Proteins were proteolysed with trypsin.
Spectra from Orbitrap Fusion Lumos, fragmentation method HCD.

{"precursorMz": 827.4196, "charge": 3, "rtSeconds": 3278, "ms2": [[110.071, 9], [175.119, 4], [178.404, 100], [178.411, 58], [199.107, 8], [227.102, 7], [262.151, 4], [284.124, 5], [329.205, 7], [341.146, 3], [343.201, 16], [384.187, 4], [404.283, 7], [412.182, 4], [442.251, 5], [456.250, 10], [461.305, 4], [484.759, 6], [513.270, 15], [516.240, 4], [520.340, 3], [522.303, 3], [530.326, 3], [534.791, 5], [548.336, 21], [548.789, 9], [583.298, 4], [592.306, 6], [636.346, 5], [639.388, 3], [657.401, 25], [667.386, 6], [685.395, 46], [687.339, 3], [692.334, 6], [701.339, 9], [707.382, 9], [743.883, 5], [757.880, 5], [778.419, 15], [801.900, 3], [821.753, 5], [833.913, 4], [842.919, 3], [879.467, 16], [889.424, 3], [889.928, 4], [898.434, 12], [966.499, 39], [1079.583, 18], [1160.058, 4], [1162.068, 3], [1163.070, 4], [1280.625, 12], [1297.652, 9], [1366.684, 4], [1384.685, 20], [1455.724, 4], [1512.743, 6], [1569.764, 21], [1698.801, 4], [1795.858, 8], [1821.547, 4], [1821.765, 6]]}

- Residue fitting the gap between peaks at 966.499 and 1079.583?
  Gap: 113.084 | Match: leucine or isoleucine (L/I) | Residue mass: 113.084

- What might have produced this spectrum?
  (tmtpro)-VGSHPEGGASW(diox)LSTAANFLSR, 0.90

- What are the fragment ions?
  imm H 110.071
y1 175.119
int PE-CO 199.107
int PE 227.102
y2 262.151
int PEG 284.124
int PEGG 341.146
b4++ 343.201
b1 404.283
int PEGGA 412.182
b6++ 456.250
b2 461.305
b7++ 484.759
b8++ 513.270
a3 520.340
y4 522.303
b3-H2O 530.326
b3 548.336
b9++ 548.789
b10-H2O++ 583.298
b10++ 592.306
y5 636.346
a4 657.401
b4-H2O 667.386
b4 685.395
b11-H2O++ 692.334
b11++ 701.339
y6 707.382
b12++ 757.880
y7 778.419
prec-NH3+++ 821.753
b14-H2O++ 842.919
y8 879.467
y17-H2O++ 889.424
y17-NH3++ 889.928
y17++ 898.434
y9 966.499
y10 1079.583
y11-NH3 1280.625
y11 1297.652
y12-H2O 1366.684
y12 1384.685
y13 1455.724
y14 1512.743
y15 1569.764
y16 1698.801
y17 1795.858

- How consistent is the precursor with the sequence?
  The error is -1.9 ppm relative to the theoretical m/z of 827.4212.

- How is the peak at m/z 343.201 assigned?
  The signal at m/z 343.201 corresponds to b4++, namely the first 4 residues (VGSH), charge 2+.